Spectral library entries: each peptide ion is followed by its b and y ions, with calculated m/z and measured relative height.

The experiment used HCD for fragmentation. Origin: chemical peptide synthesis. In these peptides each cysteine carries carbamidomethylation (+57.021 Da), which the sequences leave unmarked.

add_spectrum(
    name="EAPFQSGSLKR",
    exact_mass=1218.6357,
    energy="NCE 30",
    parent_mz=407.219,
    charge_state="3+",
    MZ=np.array([175.119,201.087,208.653,252.169,280.679,303.214,324.195,388.225,416.298,461.759,503.330,510.285,560.352,647.383,775.442,922.510]),
    intensity=np.array([267,99,14,56,56,141,267,253,113,802,113,366,267,999,464,211]),
    ion=["y1","b2","y3 2+","y4 2+","y5 2+","y2","y6 2+","y7 2+","y3","y8 2+","y4","y9 2+","y5","y6","y7","y8"]
)

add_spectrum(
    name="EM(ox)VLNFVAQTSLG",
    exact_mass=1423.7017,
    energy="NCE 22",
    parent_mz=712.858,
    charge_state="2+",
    MZ=np.array([189.123,276.155,277.085,376.154,377.203,505.262,576.299,603.281,675.367,750.349,849.417,920.455,1048.513,1149.561]),
    intensity=np.array([666,333,194,305,305,472,721,250,305,611,999,527,555,194]),
    ion=["y2","y3","b2","b3","y4","y5","y6","b5","y7","b6","b7","b8","b9","b10"]
)

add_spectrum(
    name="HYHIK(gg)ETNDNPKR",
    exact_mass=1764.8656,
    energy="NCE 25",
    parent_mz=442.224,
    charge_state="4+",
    MZ=np.array([175.119,200.637,219.598,257.658,301.130,303.214,315.172,372.193,397.209,400.267,405.874,418.195,422.717,443.569,461.730,487.239,489.255,512.254,514.310,543.609,551.273,569.275,608.307,626.789,629.337,664.849,683.810,793.410]),
    intensity=np.array([130,569,110,360,300,80,110,60,250,999,90,180,360,969,140,410,90,100,120,839,290,220,440,639,90,240,130,60]),
    ion=["y1","y3 2+","b3 2+","y4 2+","b2","y2","y5 2+","y6 2+","b5 2+","y3","y9 3+","b9 3+","y7 2+","y10 3+","b6 2+","y8 2+","y11 3+","b7 2+","y4","y12 3+","b4","b8 2+","y9 2+","b9 2+","y5","y10 2+","b10 2+","b5"]
)

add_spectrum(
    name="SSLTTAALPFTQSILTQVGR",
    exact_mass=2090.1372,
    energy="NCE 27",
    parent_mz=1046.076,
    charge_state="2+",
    MZ=np.array([232.140,331.209,389.203,459.267,490.251,560.315,561.288,632.325,673.399,673.875,730.417,745.409,786.483,873.515,1001.574,1002.560,1102.621,1249.690,1346.743,1459.827,1530.864,1531.837,1601.901,1702.949]),
    intensity=np.array([50,30,20,20,10,40,40,120,40,40,20,80,10,30,30,10,30,20,999,130,100,90,40,10]),
    ion=["y2","y3","b4","y4","b5","y5","b6","b7","y6","y12 2+","y13 2+","b8","y7","y8","y9","y19 2+","y10","y11","y12","y13","y14","b15","y15","y16"]
)

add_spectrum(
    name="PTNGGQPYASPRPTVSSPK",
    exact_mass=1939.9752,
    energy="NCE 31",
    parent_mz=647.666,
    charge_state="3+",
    MZ=np.array([147.113,199.108,244.166,313.151,331.198,370.172,418.230,528.296,555.252,645.346,693.872,757.902,786.412,805.900,814.923,849.416,871.945,922.469,968.552,1055.584,1289.685,1386.738]),
    intensity=np.array([110,230,290,50,40,30,30,40,80,40,999,50,160,40,390,60,769,569,60,70,20,210]),
    ion=["y1","b2","y2","b3","y3","b4","y4","y10 2+","b6","y12 2+","y13 2+","y14 2+","y15 2+","b16 2+","y16 2+","b17 2+","y17 2+","y18 2+","y9","y10","y12","y13"]
)

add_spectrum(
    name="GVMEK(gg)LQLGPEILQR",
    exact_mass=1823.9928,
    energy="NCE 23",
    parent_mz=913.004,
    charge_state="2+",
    MZ=np.array([175.119,288.138,303.178,416.262,417.180,529.346,659.318,704.917,755.441,769.438,772.402,812.462,834.959,884.493,900.461,925.547,1013.545,1053.605,1070.566,1166.689,1296.662,1408.827,1409.746,1522.830,1650.888]),
    intensity=np.array([90,20,90,170,20,40,190,90,330,140,240,999,270,90,250,390,639,370,210,310,40,40,110,70,70]),
    ion=["y1","b3","y2","y3","b4","y4","b5","y11 2+","y6","y12 2+","b6","y7","y13 2+","y14 2+","b7","y8","b8","y9","b9","y10","b11","y11","b12","b13","b14"]
)

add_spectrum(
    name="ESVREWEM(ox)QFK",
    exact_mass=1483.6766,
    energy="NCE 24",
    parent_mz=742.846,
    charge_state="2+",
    MZ=np.array([147.113,294.181,422.240,472.251,532.229,569.275,596.259,601.294,669.793,678.324,698.318,787.373,884.397,916.416,1013.440,1063.451,1191.510,1338.578]),
    intensity=np.array([470,849,190,250,220,629,559,320,290,979,160,310,260,999,190,420,689,789]),
    ion=["y1","y2","y3","b4","b8 2+","y4","b9 2+","b5","b10 2+","y10 2+","y5","b6","y6","b7","y7","b8","b9","b10"]
)

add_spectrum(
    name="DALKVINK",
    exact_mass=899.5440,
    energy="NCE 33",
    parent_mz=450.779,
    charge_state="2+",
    MZ=np.array([147.113,187.071,261.156,300.155,301.205,357.747,374.240,393.266,428.250,473.308,527.319,601.403,640.403,714.487,754.446]),
    intensity=np.array([758,678,850,218,69,276,551,253,207,930,689,999,253,413,57]),
    ion=["y1","b2","y2","b3","y5 2+","y6 2+","y3","y7 2+","b4","y4","b5","y5","b6","y6","b7"]
)

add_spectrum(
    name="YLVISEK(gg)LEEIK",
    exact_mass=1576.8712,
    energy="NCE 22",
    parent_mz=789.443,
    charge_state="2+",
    MZ=np.array([147.113,260.197,277.155,376.223,389.239,489.307,518.282,545.293,576.339,601.835,631.366,651.369,659.848,705.382,707.911,716.390,873.504,947.520,1002.547,1060.604,1089.579,1189.646,1202.663,1301.731,1318.689,1431.773]),
    intensity=np.array([240,200,749,809,180,260,230,50,60,280,140,869,20,50,140,30,160,90,200,120,999,120,699,270,120,160]),
    ion=["y1","y2","b2","b3","y3","b4","y4","y8 2+","b5","y9 2+","y5","y10 2+","b10 2+","b6","y11 2+","b11 2+","y6","b7","y7","b8","y8","b9","y9","y10","b10","b11"]
)

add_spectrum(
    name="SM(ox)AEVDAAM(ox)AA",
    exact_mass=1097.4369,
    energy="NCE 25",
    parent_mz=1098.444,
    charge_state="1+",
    MZ=np.array([235.075,306.112,308.127,379.165,435.154,450.202,534.223,565.229,649.250,664.297,720.287,791.324,793.340,864.377,938.359,1009.396]),
    intensity=np.array([130,110,180,80,310,120,320,330,380,230,629,999,70,100,889,789]),
    ion=["b2","b3","y3","y4","b4","y5","b5","y6","b6","y7","b7","b8","y8","y9","b9","b10"]
)

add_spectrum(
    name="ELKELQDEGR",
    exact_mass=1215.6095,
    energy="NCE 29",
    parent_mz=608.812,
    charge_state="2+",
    MZ=np.array([175.119,232.140,243.134,361.183,371.229,476.210,487.749,500.271,544.291,604.269,613.356,717.353,741.414,846.395,856.441,974.490,985.484]),
    intensity=np.array([40,210,60,340,80,250,919,160,270,470,60,809,20,999,50,320,20]),
    ion=["y1","y2","b2","y3","b3","y4","y8 2+","b4","y9 2+","y5","b5","y6","b6","y7","b7","y8","b8"]
)

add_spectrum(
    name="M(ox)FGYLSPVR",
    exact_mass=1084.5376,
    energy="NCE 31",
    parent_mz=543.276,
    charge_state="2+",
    MZ=np.array([175.119,295.111,352.133,371.240,458.272,515.196,571.356,628.280,734.420,791.441,938.509]),
    intensity=np.array([100,410,260,220,589,70,559,10,300,999,160]),
    ion=["y1","b2","b3","y3","y4","b4","y5","b5","y6","y7","y8"]
)

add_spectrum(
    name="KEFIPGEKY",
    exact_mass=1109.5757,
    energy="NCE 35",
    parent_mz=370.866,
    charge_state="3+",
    MZ=np.array([182.081,258.145,297.150,310.176,405.213,439.219,496.240,518.297,593.293]),
    intensity=np.array([133,583,932,583,999,67,433,233,483]),
    ion=["y1","b2","y5 2+","y2","b3","y3","y4","b4","y5"]
)

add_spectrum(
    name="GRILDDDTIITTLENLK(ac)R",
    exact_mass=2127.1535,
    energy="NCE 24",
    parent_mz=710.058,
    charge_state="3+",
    MZ=np.array([175.119,345.224,407.743,500.259,508.790,556.801,565.332,572.352,607.325,701.394,814.478,886.427,915.526,999.511,1016.573,1112.595,1129.658]),
    intensity=np.array([90,130,70,100,90,240,80,380,260,919,629,430,400,999,649,390,300]),
    ion=["y1","y2","y6 2+","b9 2+","y8 2+","b10 2+","y9 2+","y4","b11 2+","y5","y6","b8","y7","b9","y8","b10","y9"]
)